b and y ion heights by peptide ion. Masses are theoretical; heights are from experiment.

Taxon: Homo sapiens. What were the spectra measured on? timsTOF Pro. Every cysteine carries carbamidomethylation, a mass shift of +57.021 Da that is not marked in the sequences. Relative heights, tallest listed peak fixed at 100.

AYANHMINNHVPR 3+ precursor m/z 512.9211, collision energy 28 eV
235.108[74] b2+;
272.172[57] y2+;
306.145[40] b3+;
371.240[33] y3+;
490.758[39] y8++;
508.299[83] y4+;
559.288[75] y9++;
616.309[42] y10++;
622.342[64] y5+;
651.828[35] y11++;
688.287[81] b6+;
733.359[60] y12++;
736.385[91] y6+;
849.469[100] y7+;
980.509[77] y8+

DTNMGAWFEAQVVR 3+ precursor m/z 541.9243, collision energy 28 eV
217.082[66] b2+;
331.125[46] b3+;
373.256[96] y3+;
462.165[69] b4+;
501.314[83] y4+;
519.187[68] b5+;
572.352[76] y5+;
590.224[100] b6+;
647.324[7] y11++;
701.394[66] y6+;
776.303[48] b7+;
848.462[17] y7+;
923.372[55] b8+

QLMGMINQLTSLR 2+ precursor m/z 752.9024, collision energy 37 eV
242.150[100] b2+;
373.190[40] b3+;
375.235[38] y3+;
476.283[58] y4+;
561.252[48] b5+;
589.367[69] y5+;
717.425[100] y6+;
831.468[76] y7+;
944.552[69] y8+;
1132.614[88] y10+;
1263.655[65] y11+

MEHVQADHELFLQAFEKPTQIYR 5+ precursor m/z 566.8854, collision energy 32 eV
338.182[34] y2+;
398.149[15] b3+;
451.266[28] y3+;
474.703[32] b8++;
539.225[100] b9++;
595.767[63] b10++;
696.313[45] b6+;
777.425[60] y6+;
905.520[23] y7+

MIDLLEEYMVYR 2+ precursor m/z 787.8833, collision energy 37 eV
360.159[100] b3+;
473.243[44] b4+;
568.291[66] y4+;
586.327[56] b5+;
731.354[51] y5+;
844.412[39] b7+;
860.397[89] y6+;
989.440[38] y7+;
1102.524[28] y8+

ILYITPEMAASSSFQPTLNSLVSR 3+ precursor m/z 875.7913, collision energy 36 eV
227.175[59] b2+;
361.219[27] y3+;
390.239[49] b3+;
474.303[23] y4+;
493.785[38] y9++;
503.323[29] b4+;
557.814[12] y10++;
561.336[28] y5+;
604.370[35] b5+;
675.378[33] y6+;
701.423[26] b6+;
788.462[29] y7+;
797.415[31] y15++;
830.466[26] b7+;
832.934[26] y16++;
889.510[33] y8+;
898.454[42] y17++;
961.506[37] b8+;
986.563[100] y9+;
1011.502[44] y19++;
1032.543[28] b9+;
1062.026[42] y20++;
1103.581[13] b10+;
1114.621[31] y10+;
1118.568[34] y21++;
1190.613[14] b11+;
1261.690[22] y11+;
1348.722[15] y12+;
1364.677[18] b13+

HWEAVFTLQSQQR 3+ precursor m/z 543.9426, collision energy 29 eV
324.146[50] b2+;
431.236[76] y3+;
453.188[45] b3+;
518.268[69] y4+;
524.225[41] b4+;
623.294[49] b5+;
646.327[100] y5+;
759.411[16] y6+;
770.362[42] b6+;
860.458[33] y7+;
871.410[34] b7+

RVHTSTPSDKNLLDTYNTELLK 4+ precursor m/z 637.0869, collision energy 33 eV
373.281[66] y3+;
393.236[100] b3+;
491.266[35] y8++;
502.324[54] y4+;
555.289[83] b10++;
581.315[32] b5+;
682.363[39] b6+;
725.394[73] b13++;
782.933[60] y13++;
866.448[20] b8+;
880.477[17] y7+;
932.489[73] y16++;
981.475[52] b9+;
981.525[32] y8+;
1096.552[34] y9+

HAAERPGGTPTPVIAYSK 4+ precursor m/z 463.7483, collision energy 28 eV
234.145[24] y2+;
388.694[40] b8++;
397.208[66] y3+;
439.217[43] b9++;
468.245[27] y4+;
487.744[26] b10++;
488.279[28] y9++;
538.268[65] b11++;
581.329[24] y5+;
586.794[56] b12++;
636.328[100] b13++;
662.337[9] b6+;
680.398[22] y6+;
777.451[17] y7+;
877.427[10] b9+;
1075.528[29] b11+

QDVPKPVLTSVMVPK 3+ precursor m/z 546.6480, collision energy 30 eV
244.093[35] b2+;
244.166[94] y2+;
343.161[54] b3+;
343.234[34] y3+;
440.214[23] b4+;
474.274[49] y4+;
535.818[100] y10++;
573.343[42] y5+;
599.865[55] y11++;
660.375[78] y6+;
665.362[58] b6+;
746.416[42] b14++;
761.423[58] y7+;
764.430[30] b7+;
874.507[66] y8+;
973.575[36] y9+;
1065.594[13] b10+;
1070.628[25] y10+

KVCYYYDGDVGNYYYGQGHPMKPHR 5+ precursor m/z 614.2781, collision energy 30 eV
357.668[62] b5++;
388.201[30] b3+;
409.231[100] y3+;
439.199[5] b6++;
451.743[53] y7++;
537.326[48] y4+;
544.283[49] y9++;
551.265[44] b4+;
572.793[56] y10++;
582.737[53] b9++;
654.325[51] y11++;
668.366[34] y5+;
714.328[51] b5+;
735.857[50] y12++;
765.419[58] y6+;
817.388[37] y13++;
874.410[46] y14++;
877.391[25] b6+;
902.478[56] y7+;
902.920[22] y15++;
959.499[28] y8+;
992.418[19] b7+;
1038.479[36] y18++;
1049.440[47] b8+;
1087.558[36] y9+;
1144.579[37] y10+;
1164.467[32] b9+;
1177.524[6] y20++

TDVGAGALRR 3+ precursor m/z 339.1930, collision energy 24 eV
322.204[87] y6++;
350.714[74] y7++;
373.172[55] b4+;
400.248[75] y8++;
421.230[79] b9++;
444.304[53] y3+;
457.762[100] y9++;
572.363[50] y5+;
685.352[23] b8+

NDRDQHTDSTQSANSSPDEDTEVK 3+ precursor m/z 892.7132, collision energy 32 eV
246.181[69] y2+;
476.271[44] y4+;
491.702[96] b8++;
585.742[100] b10++;
610.768[48] y11++;
649.771[55] b11++;
693.287[42] b12++;
766.323[67] b6+;
785.827[14] b14++;
932.421[61] y8+;
982.397[43] b8+;
1019.453[24] y9+;
1088.467[58] y20++;
1106.485[34] y10+;
1170.477[32] b10+